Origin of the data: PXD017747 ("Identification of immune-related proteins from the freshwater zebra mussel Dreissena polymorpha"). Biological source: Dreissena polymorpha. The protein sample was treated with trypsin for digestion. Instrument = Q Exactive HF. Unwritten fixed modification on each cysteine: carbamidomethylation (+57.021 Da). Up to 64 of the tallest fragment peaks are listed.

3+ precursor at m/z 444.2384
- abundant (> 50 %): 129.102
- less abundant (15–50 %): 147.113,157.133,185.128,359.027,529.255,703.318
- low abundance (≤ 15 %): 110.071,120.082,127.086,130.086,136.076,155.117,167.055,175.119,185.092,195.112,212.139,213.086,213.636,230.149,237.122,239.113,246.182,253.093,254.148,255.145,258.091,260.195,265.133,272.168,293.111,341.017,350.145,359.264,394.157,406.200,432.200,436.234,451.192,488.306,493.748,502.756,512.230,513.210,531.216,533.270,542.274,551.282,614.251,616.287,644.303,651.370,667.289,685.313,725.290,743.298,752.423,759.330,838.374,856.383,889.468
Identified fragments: 129.102 -> y1-H2O, 147.113 -> y1, 130.086 -> y1-NH3, 743.298 -> PDHTYE internal, 110.071 -> imm. H, 246.182 -> y2, 551.282 -> y9(2+), 752.423 -> y6, 212.139 -> b2-H2O, 436.234 -> y7-H2O(2+), 230.149 -> b2, 651.370 -> y5, 542.274 -> y9-H2O(2+), 406.200 -> YEI internal, 350.145 -> PDH internal, 493.748 -> y8-H2O(2+), 451.192 -> PDHT internal, 394.157 -> TYE internal, 502.756 -> y8(2+), 136.076 -> imm. Y, 889.468 -> y7, 488.306 -> y4, 359.264 -> y3, 531.216 -> HTYE internal
First choice: TKPDHTYEIVK, confident
PTMs: none; Formula: C60H95N15O19; Theoretical neutral mass: 1329.6929 Da; Error: +0.4 ppm; Backbone bonds with an ion: 9 of 10; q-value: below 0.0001; Neutral mass: 1329.693 Da